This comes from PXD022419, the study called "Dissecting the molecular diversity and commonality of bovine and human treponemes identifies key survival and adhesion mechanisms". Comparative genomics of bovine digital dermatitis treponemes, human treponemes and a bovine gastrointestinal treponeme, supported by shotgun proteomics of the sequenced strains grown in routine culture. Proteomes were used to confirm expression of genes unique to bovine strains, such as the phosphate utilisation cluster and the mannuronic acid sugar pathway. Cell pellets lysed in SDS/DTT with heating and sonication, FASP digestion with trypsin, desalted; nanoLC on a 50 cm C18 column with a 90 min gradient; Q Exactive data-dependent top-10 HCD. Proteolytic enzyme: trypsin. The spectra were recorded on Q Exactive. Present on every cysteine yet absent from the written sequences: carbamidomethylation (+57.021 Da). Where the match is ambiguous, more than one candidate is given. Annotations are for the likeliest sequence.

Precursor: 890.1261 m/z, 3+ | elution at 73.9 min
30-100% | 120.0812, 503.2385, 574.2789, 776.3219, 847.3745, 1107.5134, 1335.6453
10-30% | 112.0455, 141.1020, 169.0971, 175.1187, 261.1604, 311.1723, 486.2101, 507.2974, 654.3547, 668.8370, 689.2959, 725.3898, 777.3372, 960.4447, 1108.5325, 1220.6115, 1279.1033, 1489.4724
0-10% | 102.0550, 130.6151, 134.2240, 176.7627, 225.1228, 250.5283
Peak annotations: 175.1187 y1 +R, 503.2385 y4 +PAC, 574.2789 y5 +A, 689.2959 y6 +D, 776.3219 y7 +S, 847.3745 y8 +A, 960.4447 y9 +L, 1107.5134 y10 +F, 1220.6115 y11 +I, 169.0971 b2 +AP, 507.2974 b6, 654.3547 b7 +F, 725.3898 b8 +A, 1335.6453 b15, 486.2101 y4-NH3, 141.1020 a2, 261.1604 int. IF, 311.1723 int. APAA, 102.0550 imm(E), 120.0812 imm(F)
Suggested sequence: APPAGIFAPAAAENGLIFLASDAPACR
Certainty: confident
PTMs: only the fixed ones
Chemical formula: C120H186N32O35S
Theoretical neutral mass: 2667.3479 Da
Matched intensity: 83%
Precursor neutral mass: 2667.356 Da
Order not shown by the fragments: A1-P2, P3-I6, P9-G15, P24-C26